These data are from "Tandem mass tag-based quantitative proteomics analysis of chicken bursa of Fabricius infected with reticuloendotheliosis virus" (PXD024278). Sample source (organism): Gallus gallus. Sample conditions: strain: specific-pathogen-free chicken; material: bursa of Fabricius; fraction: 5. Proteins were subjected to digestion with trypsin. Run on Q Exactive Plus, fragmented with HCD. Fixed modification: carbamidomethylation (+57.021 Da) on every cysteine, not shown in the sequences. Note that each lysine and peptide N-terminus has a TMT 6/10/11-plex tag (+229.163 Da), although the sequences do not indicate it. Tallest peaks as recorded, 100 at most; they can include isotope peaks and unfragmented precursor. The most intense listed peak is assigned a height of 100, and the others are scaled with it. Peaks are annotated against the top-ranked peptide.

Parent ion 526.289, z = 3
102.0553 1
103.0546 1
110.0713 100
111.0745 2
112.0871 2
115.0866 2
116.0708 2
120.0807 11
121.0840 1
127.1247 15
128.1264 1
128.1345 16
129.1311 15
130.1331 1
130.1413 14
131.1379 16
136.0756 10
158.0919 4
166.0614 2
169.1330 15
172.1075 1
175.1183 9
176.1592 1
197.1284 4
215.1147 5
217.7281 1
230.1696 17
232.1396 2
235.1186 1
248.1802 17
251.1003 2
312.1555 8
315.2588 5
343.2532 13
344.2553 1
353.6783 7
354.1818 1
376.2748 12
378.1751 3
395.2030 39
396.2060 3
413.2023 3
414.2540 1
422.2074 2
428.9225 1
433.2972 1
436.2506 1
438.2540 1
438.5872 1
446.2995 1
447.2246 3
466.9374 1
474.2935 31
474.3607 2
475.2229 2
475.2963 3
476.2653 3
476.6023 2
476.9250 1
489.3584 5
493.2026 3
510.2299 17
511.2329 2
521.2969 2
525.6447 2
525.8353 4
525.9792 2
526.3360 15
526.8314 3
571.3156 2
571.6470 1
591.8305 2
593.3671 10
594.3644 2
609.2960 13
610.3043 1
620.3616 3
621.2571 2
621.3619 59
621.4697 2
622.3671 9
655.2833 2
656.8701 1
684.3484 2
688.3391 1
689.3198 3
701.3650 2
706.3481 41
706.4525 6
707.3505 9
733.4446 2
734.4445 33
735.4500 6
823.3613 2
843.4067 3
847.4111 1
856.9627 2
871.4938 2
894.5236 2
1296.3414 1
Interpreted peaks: 175.1183 is y1 +R; 232.1396 is y2 +G; 395.2030 is y3 +Y; 510.2299 is y4 +D; 609.2960 is y5 +V; 706.3481 is y6 +P; 353.6783 is y6²⁺; 843.4067 is y7 +H; 422.2074 is y7²⁺; 343.2532 is b1 +L; 474.2935 is b2 +M; 621.3619 is b3 +F; 734.4445 is b4 +L; 436.2506 is b5²⁺ +H; 591.8305 is b8²⁺ +PVD; 158.0919 is y1-NH3; 215.1147 is y2-NH3; 378.1751 is y3-NH3; 493.2026 is y4-NH3; 688.3391 is y6-H2O; 689.3198 is y6-NH3; 413.2023 is y7-H2O²⁺; 315.2588 is a1; 446.2995 is a2; 593.3671 is a3; 706.4525 is a4; 169.1330 is int PV-CO; 197.1284 is int PV; 235.1186 is int HP; 312.1555 is int PVD; 110.0713 is imm. H; 112.0871 is imm. R-NH3; 120.0807 is imm. F; 136.0756 is imm. Y; 230.1696 is cleaved tag; 127.1247 is reporter ion; 128.1264 is reporter ion; 128.1345 is reporter ion; 129.1311 is reporter ion; 130.1331 is reporter ion; 130.1413 is reporter ion; 131.1379 is reporter ion; 111.0745 is imm. H isotope; 121.0840 is imm. F isotope; 344.2553 is b1 isotope; 354.1818 is y6²⁺ isotope; 396.2060 is y3 isotope; 475.2963 is b2 isotope; 511.2329 is y4 isotope; 610.3043 is y5 isotope; 622.3671 is b3 isotope; 707.3505 is y6 isotope; 735.4500 is b4 isotope
Putative peptide: LMFLHPVDYGR [high]
Modified residues: only the fixed ones | Theoretical neutral mass: 1575.8435 Da | Bond coverage: 10 of 10 | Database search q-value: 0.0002 | Protein match: Nonsense-mediated mRNA decay factor (SMG5, A0A8V1AHX0) | Location: 67-77 | Protein's organism: Gallus gallus | Neutral mass: 1575.845 Da